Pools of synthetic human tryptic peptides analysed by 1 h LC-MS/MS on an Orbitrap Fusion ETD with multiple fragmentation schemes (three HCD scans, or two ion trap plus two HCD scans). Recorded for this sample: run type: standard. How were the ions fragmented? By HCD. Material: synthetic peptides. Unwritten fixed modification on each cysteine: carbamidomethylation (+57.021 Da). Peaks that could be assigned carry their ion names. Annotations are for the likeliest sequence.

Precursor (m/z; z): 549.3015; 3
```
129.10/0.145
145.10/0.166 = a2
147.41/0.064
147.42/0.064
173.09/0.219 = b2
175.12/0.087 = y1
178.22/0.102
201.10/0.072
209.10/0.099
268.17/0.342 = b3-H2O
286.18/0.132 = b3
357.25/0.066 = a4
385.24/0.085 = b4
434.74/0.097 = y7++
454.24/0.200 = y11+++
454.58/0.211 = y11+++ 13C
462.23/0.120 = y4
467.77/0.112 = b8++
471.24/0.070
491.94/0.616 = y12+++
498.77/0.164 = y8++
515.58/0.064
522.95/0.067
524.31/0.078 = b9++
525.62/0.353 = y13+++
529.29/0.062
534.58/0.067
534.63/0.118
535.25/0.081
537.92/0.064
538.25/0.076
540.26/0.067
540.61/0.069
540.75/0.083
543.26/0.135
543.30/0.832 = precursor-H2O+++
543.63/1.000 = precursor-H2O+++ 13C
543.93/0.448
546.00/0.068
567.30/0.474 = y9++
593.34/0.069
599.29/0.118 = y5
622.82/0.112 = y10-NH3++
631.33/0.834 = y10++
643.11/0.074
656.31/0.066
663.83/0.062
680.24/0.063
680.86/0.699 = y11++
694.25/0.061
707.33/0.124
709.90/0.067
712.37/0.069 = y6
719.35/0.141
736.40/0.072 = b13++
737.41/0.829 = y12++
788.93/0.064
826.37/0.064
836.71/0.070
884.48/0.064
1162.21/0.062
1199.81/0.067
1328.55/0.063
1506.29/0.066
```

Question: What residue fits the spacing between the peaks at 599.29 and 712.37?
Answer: The gap equals 113.08 and corresponds to leucine or isoleucine (L/I), which has a residue mass of 113.08.

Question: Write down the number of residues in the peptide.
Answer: It has 14 residues.

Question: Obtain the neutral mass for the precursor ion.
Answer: M = (m/z − 1.00728) × 3 = 1644.883 Da.

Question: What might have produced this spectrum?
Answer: ATLVQHQRIHTGER
Confidence: 99%